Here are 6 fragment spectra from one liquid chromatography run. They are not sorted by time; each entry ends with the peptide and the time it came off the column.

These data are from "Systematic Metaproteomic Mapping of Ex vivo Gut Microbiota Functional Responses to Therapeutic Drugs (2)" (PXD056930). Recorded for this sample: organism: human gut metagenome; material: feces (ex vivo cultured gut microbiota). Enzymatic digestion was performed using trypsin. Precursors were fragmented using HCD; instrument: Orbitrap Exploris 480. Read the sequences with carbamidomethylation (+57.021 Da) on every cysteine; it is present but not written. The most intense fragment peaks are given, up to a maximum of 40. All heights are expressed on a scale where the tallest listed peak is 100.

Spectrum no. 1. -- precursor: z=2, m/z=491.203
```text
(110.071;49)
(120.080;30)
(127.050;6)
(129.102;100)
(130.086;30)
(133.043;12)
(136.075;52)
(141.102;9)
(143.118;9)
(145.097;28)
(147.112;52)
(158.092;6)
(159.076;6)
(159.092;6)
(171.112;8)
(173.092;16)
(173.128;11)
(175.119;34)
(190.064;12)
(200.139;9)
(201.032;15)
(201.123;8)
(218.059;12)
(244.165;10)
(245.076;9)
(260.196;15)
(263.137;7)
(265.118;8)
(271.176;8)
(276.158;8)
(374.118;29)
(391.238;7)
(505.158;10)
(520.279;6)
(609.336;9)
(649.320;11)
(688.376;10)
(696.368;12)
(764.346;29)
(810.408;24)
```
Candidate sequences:
1) GCDEEMIK (very high)
Matched peaks:
129.102 y1-H2O
147.112 y1
130.086 y1-NH3
764.346 y6
374.118 DEE internal
260.196 y2
190.064 a2
133.043 C(cam) immonium
218.059 b2
649.320 y5
505.158 DEEM internal
391.238 y3
520.279 y4
Retention time: 14.8 min

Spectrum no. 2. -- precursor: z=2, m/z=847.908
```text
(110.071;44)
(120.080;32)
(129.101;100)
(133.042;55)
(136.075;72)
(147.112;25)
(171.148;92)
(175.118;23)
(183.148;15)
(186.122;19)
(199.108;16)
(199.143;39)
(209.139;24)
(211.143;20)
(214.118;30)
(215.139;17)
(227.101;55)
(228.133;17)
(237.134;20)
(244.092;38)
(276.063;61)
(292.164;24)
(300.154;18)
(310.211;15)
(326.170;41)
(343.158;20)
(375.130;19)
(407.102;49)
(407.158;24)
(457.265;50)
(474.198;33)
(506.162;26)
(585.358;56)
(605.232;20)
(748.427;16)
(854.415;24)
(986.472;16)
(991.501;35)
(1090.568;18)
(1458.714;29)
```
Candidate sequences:
1) VVCDMVNEYKPEVL (very high)
Matched peaks:
171.148 a2
136.075 Y immonium
585.358 y5
133.042 C(cam) immonium
457.265 y4
407.102 CDM internal
326.170 PEV internal
199.143 b2
991.501 y8
474.198 b4
343.158 VNE internal
605.232 b5
375.130 VCD internal
1090.568 y9
748.427 y6
Retention time: 39.0 min

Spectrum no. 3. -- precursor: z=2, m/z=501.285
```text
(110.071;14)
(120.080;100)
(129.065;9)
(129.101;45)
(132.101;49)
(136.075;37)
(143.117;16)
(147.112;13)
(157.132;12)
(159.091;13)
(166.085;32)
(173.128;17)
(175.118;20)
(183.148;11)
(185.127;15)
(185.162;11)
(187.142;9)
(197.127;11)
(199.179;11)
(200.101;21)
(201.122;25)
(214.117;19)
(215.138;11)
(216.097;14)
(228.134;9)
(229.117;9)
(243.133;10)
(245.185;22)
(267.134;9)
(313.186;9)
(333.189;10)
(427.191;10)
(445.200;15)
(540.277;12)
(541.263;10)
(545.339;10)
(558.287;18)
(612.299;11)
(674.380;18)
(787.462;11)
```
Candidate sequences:
1) TNSAALAQIL (very high)
Matched peaks:
132.101 y1
245.185 y2
558.287 b6
445.200 b5
216.097 b2
540.277 b6-H2O
612.299 b7-NH3
427.191 b5-H2O
541.263 b6-NH3
313.186 LAQ internal
Retention time: 41.9 min

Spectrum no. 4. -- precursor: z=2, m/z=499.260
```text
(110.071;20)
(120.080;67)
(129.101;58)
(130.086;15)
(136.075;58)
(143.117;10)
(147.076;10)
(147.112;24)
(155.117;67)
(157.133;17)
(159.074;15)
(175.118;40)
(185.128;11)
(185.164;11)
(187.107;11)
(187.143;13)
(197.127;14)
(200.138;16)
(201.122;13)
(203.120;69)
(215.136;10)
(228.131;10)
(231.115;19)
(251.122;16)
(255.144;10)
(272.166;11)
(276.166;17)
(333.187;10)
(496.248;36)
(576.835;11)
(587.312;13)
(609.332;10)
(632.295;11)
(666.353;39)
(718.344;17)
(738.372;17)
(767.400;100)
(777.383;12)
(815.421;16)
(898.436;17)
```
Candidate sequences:
1) VMTGIYTGR (very high)
Matched peaks:
767.400 y7
203.120 a2
136.075 Y immonium
175.118 y1
666.353 y6
496.248 y4
231.115 b2
898.436 y8
159.074 TG internal
333.187 y3
609.332 y5
Retention time: 22.2 min

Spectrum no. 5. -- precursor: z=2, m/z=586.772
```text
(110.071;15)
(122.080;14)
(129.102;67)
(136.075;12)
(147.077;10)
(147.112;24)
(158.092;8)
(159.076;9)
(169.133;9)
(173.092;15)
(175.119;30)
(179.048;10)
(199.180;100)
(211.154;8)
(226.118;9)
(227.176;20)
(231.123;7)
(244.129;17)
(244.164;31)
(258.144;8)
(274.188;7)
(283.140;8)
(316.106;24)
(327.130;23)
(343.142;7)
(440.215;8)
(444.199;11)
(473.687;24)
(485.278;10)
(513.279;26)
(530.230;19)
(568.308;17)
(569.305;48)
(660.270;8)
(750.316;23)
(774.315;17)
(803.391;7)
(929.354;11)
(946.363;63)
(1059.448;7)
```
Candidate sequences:
1) IIGDNTDKHC (very high)
Matched peaks:
199.180 a2
946.363 y8
316.106 y2
473.687 y8++
227.176 b2
530.230 y9++
244.129 DK internal
774.315 y6
110.071 H immonium
444.199 y3
179.048 y1
660.270 y5
1059.448 y9
Retention time: 8.0 min

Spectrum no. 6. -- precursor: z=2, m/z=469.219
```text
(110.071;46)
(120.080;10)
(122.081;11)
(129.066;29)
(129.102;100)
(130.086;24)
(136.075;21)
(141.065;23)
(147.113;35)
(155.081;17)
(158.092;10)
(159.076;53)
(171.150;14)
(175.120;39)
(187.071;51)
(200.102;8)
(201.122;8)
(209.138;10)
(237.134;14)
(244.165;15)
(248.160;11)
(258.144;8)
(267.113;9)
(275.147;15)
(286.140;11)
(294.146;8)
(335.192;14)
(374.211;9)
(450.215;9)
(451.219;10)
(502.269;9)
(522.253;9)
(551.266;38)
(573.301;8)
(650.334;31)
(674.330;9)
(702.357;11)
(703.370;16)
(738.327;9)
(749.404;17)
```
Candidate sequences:
1) GAASEVEM[Oxidation]K (very high)
Matched peaks:
129.102 y1-H2O
147.113 y1
129.066 b2
130.086 y1-NH3
522.253 y4
674.330 y6-CH4SO
738.327 y6
294.146 y2
200.102 b3
Retention time: 7.4 min